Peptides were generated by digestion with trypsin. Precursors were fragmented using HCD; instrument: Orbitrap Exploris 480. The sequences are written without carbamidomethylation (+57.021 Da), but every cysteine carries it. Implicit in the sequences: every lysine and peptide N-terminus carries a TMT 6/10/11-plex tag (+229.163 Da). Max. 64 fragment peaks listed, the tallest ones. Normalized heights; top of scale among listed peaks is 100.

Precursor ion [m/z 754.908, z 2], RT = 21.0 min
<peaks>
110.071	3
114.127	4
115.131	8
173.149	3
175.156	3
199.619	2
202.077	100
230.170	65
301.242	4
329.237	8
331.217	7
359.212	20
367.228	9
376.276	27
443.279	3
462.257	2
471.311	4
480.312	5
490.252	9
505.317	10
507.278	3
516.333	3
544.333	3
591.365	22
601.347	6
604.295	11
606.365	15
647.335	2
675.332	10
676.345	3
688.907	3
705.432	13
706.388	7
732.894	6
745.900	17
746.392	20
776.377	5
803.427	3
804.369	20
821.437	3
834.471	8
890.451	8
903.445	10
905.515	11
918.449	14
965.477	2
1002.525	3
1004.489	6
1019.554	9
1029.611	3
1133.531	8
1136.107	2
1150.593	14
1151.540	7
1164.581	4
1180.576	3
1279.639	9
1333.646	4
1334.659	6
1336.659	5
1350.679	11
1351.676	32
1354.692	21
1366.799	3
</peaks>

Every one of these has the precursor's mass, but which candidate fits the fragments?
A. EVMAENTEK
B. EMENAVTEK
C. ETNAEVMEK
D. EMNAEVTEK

Answer: D (EMNAEVTEK). The b and y ion matches total 8 for A, 12 for B, 6 for C and 16 for D.

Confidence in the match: 99%
Fragment matches: 376.276 -> y1 +K, 505.317 -> y2 +E, 606.365 -> y3 +T, 705.432 -> y4 +V, 834.471 -> y5 +E, 905.515 -> y6 +A, 1019.554 -> y7 +N, 1150.593 -> y8 +M, 359.212 -> b1 +E, 490.252 -> b2 +M, 604.295 -> b3 +N, 675.332 -> b4 +A, 804.369 -> b5 +E, 903.445 -> b6 +V, 1004.489 -> b7 +T, 1133.531 -> b8 +E, 1002.525 -> y7-NH3, 331.217 -> a1, 462.257 -> a2, 647.335 -> a4, 776.377 -> a5, 745.900 -> precursor-H2O++, 746.392 -> precursor-NH3++, 230.170 -> cleaved tag